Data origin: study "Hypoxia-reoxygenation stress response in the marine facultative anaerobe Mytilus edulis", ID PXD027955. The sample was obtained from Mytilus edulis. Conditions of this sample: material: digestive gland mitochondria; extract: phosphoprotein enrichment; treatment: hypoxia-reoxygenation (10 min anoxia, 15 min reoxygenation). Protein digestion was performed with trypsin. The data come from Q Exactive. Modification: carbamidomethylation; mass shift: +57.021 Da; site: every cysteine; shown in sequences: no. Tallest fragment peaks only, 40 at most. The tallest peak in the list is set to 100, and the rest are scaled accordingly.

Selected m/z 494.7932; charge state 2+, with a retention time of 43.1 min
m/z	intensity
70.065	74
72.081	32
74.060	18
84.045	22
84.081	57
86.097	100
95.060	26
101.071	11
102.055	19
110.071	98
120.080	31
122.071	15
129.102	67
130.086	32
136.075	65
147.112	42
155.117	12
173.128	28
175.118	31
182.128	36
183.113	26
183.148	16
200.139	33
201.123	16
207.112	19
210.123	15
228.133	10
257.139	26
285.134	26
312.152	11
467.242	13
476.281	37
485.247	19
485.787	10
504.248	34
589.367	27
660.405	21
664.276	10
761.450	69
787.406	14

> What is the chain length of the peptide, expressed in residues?
Length: 9 residues.

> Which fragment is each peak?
{"175.118": "y1", "476.281": "y4", "589.367": "y5", "660.405": "y6", "761.450": "y7", "228.133": "b2", "210.123": "b2-H2O", "312.152": "b3-NH3", "101.071": "a1", "200.139": "a2", "485.787": "p-H2O(2+)", "72.081": "V immonium", "74.060": "T immonium", "84.045": "Q-NH3 immonium", "86.097": "L/I immonium"}

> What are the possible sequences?
QVTALTVTR (very strong)